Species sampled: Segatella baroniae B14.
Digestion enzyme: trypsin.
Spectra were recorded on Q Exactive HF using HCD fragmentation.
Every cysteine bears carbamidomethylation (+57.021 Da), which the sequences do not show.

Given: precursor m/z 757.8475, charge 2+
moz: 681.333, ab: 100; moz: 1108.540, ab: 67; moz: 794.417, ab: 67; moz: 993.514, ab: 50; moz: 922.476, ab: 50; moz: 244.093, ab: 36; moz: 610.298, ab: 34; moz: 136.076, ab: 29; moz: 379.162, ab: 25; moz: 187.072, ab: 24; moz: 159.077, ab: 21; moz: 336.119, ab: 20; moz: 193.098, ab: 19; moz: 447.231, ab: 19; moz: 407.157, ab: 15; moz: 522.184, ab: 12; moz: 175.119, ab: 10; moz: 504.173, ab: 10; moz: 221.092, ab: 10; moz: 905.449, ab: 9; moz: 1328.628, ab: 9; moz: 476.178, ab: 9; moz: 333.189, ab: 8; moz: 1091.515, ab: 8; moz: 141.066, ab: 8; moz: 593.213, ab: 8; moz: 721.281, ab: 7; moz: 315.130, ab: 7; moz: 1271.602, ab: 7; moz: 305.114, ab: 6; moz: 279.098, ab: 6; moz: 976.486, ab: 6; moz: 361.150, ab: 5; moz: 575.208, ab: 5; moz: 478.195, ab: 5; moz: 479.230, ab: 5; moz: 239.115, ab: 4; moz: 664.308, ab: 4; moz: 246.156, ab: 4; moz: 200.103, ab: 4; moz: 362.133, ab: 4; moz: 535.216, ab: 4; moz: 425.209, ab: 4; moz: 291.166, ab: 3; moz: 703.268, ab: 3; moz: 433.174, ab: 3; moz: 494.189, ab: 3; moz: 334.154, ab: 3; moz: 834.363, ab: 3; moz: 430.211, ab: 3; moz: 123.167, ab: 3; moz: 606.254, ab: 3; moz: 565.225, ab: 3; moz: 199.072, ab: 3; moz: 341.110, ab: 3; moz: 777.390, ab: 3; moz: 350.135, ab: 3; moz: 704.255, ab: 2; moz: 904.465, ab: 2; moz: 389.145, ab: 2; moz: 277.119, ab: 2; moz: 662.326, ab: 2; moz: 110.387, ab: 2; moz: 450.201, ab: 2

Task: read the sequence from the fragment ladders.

The precursor at m/z 757.8475 with charge 2+ has a neutral mass of 1513.680 Da.

y series, C-terminal residue first, counted from water plus a proton (19.018):
y1 175.119: +156.101 = R
y2 246.156: +71.037 = A
y3 333.189: +87.033 = S
y4 447.231: +114.042 = N
y5 610.298: +163.067 = Y
y6 681.333: +71.035 = A
y7 794.417: +113.084 = L/I
y8 922.476: +128.059 = Q
y9 993.514: +71.038 = A
y10 1108.540: +115.026 = D
y11 1271.602: +163.062 = Y
y12 1328.628: +57.026 = G
From the last y ion to the intact peptide (MH+): 186.06 = a mass that would fit W, or A + D, or E + G

b-ion ladder, read starting at the N-terminus, from a single proton (1.007):
b(n) 187.072: +186.065 = a mass that would fit W, or A + D, or E + G
b(n) 244.093: +57.021 = G
b(n) 407.157: +163.064 = Y
b(n) 522.184: +115.027 = D
b(n) 721.281: +199.097 = a mass that would fit A + Q
b(n) 834.363: +113.082 = L/I

Reading, N- to C-terminus: <gap 186.065>GYDAQLAYNSAR (unresolved stretches are given as masses). Leu and Ile weigh the same, so both are written L.

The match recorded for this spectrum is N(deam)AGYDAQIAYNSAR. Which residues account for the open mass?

Gap 186.065 -> N(deam)A (186.064)
Total: 1513.680 Da calculated, 1513.680 Da from the precursor.

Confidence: 99%
What each peak is: immonium Y = 136.076; a2 = 159.077; y1 = 175.119; b2 = 187.072; internal GY-28 = 193.098; internal AQ = 200.103; internal GY = 221.092; b3 = 244.093; y2 = 246.156; internal YD = 279.098; internal DAQ = 315.130; y3 = 333.189; internal GYD = 336.119; internal YDA = 350.135; a4 = 379.162; b4-18 = 389.145; b4 = 407.157; y4 = 447.231; internal YDAQ = 478.195; a5 = 494.189; b5-18 = 504.173; b5 = 522.184; b6-18 = 575.208; y5 = 610.298; y6-17 = 664.308; y6 = 681.333; b7-18 = 703.268; b7-17 = 704.255; b7 = 721.281; y7-17 = 777.390; y7 = 794.417; b8 = 834.363; y8-18 = 904.465; y8-17 = 905.449; y8 = 922.476; y9-17 = 976.486; y9 = 993.514; y10-17 = 1091.515; y10 = 1108.540; y11 = 1271.602; y12 = 1328.628